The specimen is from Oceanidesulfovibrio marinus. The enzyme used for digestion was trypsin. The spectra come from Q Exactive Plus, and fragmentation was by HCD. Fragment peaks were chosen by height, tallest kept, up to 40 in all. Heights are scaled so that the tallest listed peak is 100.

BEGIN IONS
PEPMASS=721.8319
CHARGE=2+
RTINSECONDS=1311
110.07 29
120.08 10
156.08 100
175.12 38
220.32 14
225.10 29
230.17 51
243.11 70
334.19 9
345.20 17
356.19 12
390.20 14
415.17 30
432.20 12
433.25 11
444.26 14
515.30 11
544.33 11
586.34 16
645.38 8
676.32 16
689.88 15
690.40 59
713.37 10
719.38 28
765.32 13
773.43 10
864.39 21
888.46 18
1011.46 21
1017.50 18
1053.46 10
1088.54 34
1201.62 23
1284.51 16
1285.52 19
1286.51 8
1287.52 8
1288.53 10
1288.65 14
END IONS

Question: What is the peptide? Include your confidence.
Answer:
* [TMT6plex]-C[Carbamidomethyl]SC[Carbamidomethyl]GAVFPC[Carbamidomethyl]R, probability 99%

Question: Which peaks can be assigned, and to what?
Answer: 120.08: immonium F; 175.12: y1; 230.17: cleaved tag; 390.20: b1; 415.17: y3-NH3; 432.20: y3; 765.32: b5; 864.39: b6; 1011.46: b7; 1053.46: y9

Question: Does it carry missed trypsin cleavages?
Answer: Count: 0.

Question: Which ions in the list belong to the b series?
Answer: b1, b5, b6 and b7.